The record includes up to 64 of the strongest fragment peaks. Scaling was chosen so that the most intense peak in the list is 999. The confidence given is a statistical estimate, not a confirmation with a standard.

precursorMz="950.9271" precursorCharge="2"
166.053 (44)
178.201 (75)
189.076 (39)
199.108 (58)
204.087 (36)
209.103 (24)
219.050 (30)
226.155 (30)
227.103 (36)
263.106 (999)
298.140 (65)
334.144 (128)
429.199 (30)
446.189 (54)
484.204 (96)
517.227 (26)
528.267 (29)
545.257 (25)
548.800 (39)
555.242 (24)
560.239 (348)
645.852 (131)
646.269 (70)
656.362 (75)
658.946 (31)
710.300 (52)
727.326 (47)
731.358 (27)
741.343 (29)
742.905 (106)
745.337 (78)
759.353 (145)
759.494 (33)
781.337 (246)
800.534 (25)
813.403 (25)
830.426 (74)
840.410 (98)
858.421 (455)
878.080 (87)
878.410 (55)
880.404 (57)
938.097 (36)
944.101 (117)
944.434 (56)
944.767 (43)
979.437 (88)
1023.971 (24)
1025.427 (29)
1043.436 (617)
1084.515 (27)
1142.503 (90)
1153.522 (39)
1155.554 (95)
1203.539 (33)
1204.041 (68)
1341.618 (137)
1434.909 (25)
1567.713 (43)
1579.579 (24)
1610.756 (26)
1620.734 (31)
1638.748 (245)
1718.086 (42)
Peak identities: 166.053 is y1, 263.106 is y2, 334.144 is y3, 560.239 is y5, 1043.436 is y10, 1142.503 is y11, 446.189 is b4, 517.227 is b5, 646.269 is b6, 759.353 is b7, 858.421 is b8, 1084.515 is b10, 1155.554 is b11, 1341.618 is b13, 1567.713 is b15, 1638.748 is b16, 199.108 is y2-CH4SO, 979.437 is y10-CH4SO, 1025.427 is y10-H2O, 741.343 is b7-H2O, 840.410 is b8-H2O, 1620.734 is b16-H2O, 731.358 is a7, 830.426 is a8, 1610.756 is a16, 227.103 is int PE, 298.140 is int PEA, 429.199 is int DAEI, 484.204 is int PEAGE
Match: DSKDAEIVPEAGEPEAPM(ox)
Confidence: 99%
Runners-up: none
Elemental formula: C79H125N19O33S; Calculated mass: 1899.8408 Da; Error: -0.6 ppm; Intensity explained: 69%; Bond coverage: 11 of 17; Protein match: Uncharacterized protein (LOC112274277, A0A2K1IR35); Residues: 3006-3023; Species: Physcomitrium patens; Order not fixed by the main ion series: D1-D4, P9-E10, G12-E13, P14-E15

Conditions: Organism of origin: Physcomitrium patens. The sample: material: gametophore; extract: endogenous peptides. The peptides were not produced by a protease digestion step. Fragmentation was carried out by HCD, with Q Exactive HF as the instrument.